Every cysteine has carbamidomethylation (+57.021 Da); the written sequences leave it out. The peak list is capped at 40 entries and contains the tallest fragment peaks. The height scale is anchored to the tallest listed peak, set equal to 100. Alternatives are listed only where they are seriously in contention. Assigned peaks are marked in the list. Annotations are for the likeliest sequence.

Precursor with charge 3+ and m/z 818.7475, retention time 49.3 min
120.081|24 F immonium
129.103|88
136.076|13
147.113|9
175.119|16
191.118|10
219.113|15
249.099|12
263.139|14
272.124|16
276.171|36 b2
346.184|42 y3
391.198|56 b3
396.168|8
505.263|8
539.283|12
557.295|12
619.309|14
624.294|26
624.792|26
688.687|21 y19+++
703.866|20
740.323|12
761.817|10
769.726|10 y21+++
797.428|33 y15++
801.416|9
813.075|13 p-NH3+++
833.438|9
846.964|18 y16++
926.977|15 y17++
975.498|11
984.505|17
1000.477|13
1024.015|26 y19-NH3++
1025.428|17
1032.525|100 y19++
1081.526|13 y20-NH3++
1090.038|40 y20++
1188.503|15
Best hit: FKDPNCVGTVLASRPHTLDGRN - fairly confident, 90%
Mods: only the fixed ones | Formula: C104H168N34O33S | Monoisotopic mass: 2453.2234 Da | Mass error: -1.1 ppm | Bond coverage: 7 of 21 | From protein: DAZ-associated protein 1 (DAZAP1, Q96EP5) | Protein's organism: Homo sapiens | Measured neutral mass: 2453.221 Da | Order taken from the database: P4-N5, G8-D19, G20-N22

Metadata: Source species: Homo sapiens. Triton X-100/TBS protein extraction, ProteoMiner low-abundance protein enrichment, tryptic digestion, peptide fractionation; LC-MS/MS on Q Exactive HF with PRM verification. Method used for fragmentation: HCD.